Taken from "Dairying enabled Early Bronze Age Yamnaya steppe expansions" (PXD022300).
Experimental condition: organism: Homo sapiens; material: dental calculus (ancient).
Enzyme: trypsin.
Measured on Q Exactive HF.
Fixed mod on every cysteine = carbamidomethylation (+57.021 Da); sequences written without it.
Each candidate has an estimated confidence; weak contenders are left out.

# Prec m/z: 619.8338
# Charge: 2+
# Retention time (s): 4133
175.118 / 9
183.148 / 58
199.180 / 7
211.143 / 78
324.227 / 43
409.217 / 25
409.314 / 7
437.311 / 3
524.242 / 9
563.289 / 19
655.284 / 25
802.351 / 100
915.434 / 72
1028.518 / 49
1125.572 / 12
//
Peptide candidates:
#1 LPLLFMN(+0.98)SFR [99%]
Mods: deamidation on N7 | Molecular formula: C59H91N13O14S | Explained intensity: 99% | Neutral mass: 1237.653 Da
Explained peaks:
175.118,y1
183.148,a2
211.143,b2
324.227,b3
409.217,y3
409.314,a4
437.311,b4
524.242,y4
563.289,y9++
655.284,y5
802.351,y6
915.434,y7
1028.518,y8
1125.572,y9